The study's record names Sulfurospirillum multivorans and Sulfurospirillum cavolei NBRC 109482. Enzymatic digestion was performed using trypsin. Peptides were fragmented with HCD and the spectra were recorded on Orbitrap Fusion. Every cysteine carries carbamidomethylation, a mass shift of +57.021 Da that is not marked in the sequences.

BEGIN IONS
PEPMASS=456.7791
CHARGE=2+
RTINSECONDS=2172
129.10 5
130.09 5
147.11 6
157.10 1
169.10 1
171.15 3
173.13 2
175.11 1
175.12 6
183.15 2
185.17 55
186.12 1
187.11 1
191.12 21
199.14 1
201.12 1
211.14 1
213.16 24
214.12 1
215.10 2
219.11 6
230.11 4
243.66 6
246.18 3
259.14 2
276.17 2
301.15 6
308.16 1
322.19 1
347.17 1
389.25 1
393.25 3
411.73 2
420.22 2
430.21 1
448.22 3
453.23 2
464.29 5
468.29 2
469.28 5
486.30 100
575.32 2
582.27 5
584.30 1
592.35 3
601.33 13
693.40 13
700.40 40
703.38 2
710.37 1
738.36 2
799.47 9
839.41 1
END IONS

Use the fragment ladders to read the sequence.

Precursor neutral mass is 911.544 Da (m/z 456.7791, charge state 2+).

y series from the C-terminal end, starting value H2O + H+ (19.018):
y1 175.12: +156.10 = R
y2 276.17: +101.05 = T
y3 389.25: +113.08 = L/I
y4 486.30: +97.05 = P
y5 601.33: +115.03 = D
y6 700.40: +99.07 = V
y7 799.47: +99.07 = V
Gap from the last y ion to MH+: 113.08 = L/I

With a calculated mass of 911.544 Da, IVVDPITR is the matched peptide. Telling L from I takes more than these masses.

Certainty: 99%
Labelled peaks:
ion	m/z
internal VV-CO	171.15
y1	175.12
internal PI-CO	183.15
a2	185.17
internal VD-CO	187.11
internal VV	199.14
internal PI	211.14
b2	213.16
internal VD	215.10
y4++	243.66
y2-NH3	259.14
y2	276.17
y3	389.25
y4-H2O	468.29
y4-NH3	469.28
y4	486.30
y5-NH3	584.30
y5	601.33
y6	700.40
y7	799.47